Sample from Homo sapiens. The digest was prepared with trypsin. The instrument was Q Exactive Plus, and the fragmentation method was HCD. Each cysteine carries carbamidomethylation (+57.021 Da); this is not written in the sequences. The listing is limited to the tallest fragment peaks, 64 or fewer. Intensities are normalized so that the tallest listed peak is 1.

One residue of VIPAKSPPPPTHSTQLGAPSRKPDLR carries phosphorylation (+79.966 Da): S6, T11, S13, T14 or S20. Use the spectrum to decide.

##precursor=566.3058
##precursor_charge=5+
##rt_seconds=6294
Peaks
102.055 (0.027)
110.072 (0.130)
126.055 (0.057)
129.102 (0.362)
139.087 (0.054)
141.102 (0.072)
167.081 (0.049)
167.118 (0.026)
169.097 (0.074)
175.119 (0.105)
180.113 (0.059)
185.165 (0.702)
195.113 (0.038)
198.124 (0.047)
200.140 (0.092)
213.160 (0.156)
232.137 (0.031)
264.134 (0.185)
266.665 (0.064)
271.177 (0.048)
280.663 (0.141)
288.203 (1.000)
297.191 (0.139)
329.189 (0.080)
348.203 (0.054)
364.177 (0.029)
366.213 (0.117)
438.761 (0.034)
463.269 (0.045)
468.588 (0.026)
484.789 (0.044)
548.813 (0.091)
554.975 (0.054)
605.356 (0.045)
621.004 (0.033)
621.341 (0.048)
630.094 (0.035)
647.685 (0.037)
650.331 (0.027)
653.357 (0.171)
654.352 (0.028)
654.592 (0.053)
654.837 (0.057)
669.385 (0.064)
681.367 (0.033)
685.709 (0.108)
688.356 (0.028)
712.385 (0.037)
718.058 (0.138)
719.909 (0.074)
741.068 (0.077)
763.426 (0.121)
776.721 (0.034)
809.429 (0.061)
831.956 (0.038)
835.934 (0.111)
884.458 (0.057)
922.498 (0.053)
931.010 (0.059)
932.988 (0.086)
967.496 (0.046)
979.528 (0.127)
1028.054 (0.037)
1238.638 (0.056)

The observation of y18^3 at 653.357, y20^3 at 718.058 and y18^2 at 979.528 is consistent with S6 and inconsistent with T11. y18^3 at 653.357, y20^3 at 718.058 and y18^2 at 979.528: consistent with S6, not with S13. y18^3 at 653.357, y20^3 at 718.058 and y18^2 at 979.528 will fit S6 but will not fit T14. S6 bears the modification, and the peptide is VIPAKS[+79.9663]PPPPTHSTQLGAPSRKPDLR.

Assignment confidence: 99%
Labelled peaks:
immonium H	110.07
internal PA-CO	141.10
internal PP-CO	167.12
internal PA	169.10
y1	175.12
a2	185.17
internal PP	195.11
internal AK	200.14
b2	213.16
y2-NH3	271.18
y2	288.20
internal PAK	297.19
y10^3	366.21
y8^2	484.79
y10^2	548.81
y15^3	554.98
y11^2	605.36
y17^3	621.00
y17^3 13C	621.34
y18^3	653.36
y12^2	669.39
internal PSRKPD	681.37
y19^3	685.71
y20^3	718.06
y13^2	719.91
y14^2	763.43
y15^2	831.96
y17-NH3^2	922.50
y17^2	931.01
b9	967.50
y18^2	979.53
y19^2	1028.05